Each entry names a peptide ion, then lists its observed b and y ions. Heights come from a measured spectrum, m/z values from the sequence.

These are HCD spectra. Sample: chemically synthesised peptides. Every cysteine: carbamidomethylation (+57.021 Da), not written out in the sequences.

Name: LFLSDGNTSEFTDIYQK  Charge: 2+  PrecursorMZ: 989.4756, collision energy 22
859.399; 100 y15++ / 261.160; 67 b2 / 438.235; 67 y3
1604.708; 46 y14 / 1130.536; 43 y9 / 914.462; 36 y7
1402.649; 32 y12 / 1231.584; 30 y10 / 374.244; 28 b3
1517.675; 27 y13 / 802.857; 27 y14++ / 767.393; 26 y6
576.303; 23 b5 / 1043.504; 21 y8 / 275.171; 20 y2
666.346; 19 y5 / 551.319; 18 y4 / 1540.717; 16 b14
932.934; 16 y16++ / 461.276; 14 b4 / 848.415; 13 b8
147.113; 13 y1 / 1345.627; 13 y11 / 1064.490; 12 b10
1717.792; 11 y15 / 747.367; 11 b7 / 1427.633; 9 b13
1211.558; 8 b11 / 935.447; 6 b9 / 633.324; 6 b6
1312.606; 6 b12 / 1703.780; 5 b15 / 1831.839; 3 b16
759.341; 1 y13++

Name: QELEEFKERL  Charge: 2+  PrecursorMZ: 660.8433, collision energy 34
950.494; 100 y7 / 1063.578; 84 y8 / 821.452; 73 y6
692.409; 71 y5 / 545.341; 38 y4 / 595.296; 36 b9++
258.108; 33 b2 / 288.203; 22 y2 / 417.246; 21 y3
1192.621; 13 y9 / 475.751; 13 y7++ / 371.193; 12 b3
532.293; 12 y8++ / 346.708; 4 y5++ / 596.814; 3 y9++

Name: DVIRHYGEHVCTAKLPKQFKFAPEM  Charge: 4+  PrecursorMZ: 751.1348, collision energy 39
554.270; 100 b9++ / 970.474; 59 b8 / 376.154; 54 y3
150.058; 30 y1 / 603.804; 25 b10++ / 683.820; 19 b11++
833.910; 18 b14++ / 484.288; 16 b4 / 621.347; 16 b5
485.741; 16 b8++ / 784.410; 13 b6 / 1107.533; 13 b9
890.452; 12 b15++ / 769.862; 11 b13++ / 841.432; 10 b7
734.344; 8 b12++ / 215.103; 8 b2 / 279.101; 7 y2
1206.601; 6 b10 / 421.219; 6 b7++ / 447.191; 5 y4
722.354; 5 y6 / 760.728; 5 b19+++ / 869.423; 5 y7
311.177; 4 b5++ / 876.129; 4 b22+++ / 997.481; 4 y8
1222.629; 3 y10 / 563.292; 3 y9++

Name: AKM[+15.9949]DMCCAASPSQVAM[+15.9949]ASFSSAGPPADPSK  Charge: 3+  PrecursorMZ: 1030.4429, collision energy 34
331.198; 100 y3 / 711.367; 89 y7 / 768.389; 76 y8
1142.410; 57 b10 / 1013.490; 54 y11 / 926.458; 40 y10
1055.378; 37 b9 / 839.426; 35 y9 / 1247.590; 31 y13
446.225; 24 y4 / 1318.627; 22 y14 / 614.314; 19 y6
1160.558; 19 y12 / 984.341; 16 b8 / 624.299; 14 y13++
234.145; 13 y2 / 200.139; 11 b2 / 1536.700; 8 y16
147.113; 8 y1

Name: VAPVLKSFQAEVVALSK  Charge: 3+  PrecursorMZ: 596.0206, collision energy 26
808.475; 100 y15++ / 710.414; 39 y13++ / 171.113; 26 b2
759.948; 18 y14++ / 616.403; 12 y6 / 517.334; 12 y5
816.483; 12 y8 / 745.445; 9 y7 / 653.872; 8 y12++
418.266; 6 y4 / 843.993; 6 y16++ / 234.145; 6 y2
1178.642; 5 y11 / 635.364; 4 b12++ / 347.229; 3 y3
147.113; 2 y1 / 944.541; 2 y9 / 408.745; 2 y8++
1091.609; 1 y10 / 268.166; 1 b3 / 585.830; 1 b11++
1306.737; 1 y12 / 308.705; 1 y6++ / 472.774; 1 y9++
373.226; 1 y7++ / 1269.720; 1 b12 / 367.234; 1 b4
480.318; 1 b5 / 259.171; 1 y5++ / 485.790; 1 b9++
546.308; 1 y10++ / 1170.652; 1 b11 / 1419.821; 1 y13
521.308; 1 b10++ / 1041.609; 1 b10 / 970.572; 1 b9
348.226; 1 b7++ / 684.898; 1 b13++ / 842.513; 1 b8
695.445; 1 b7 / 589.824; 1 y11++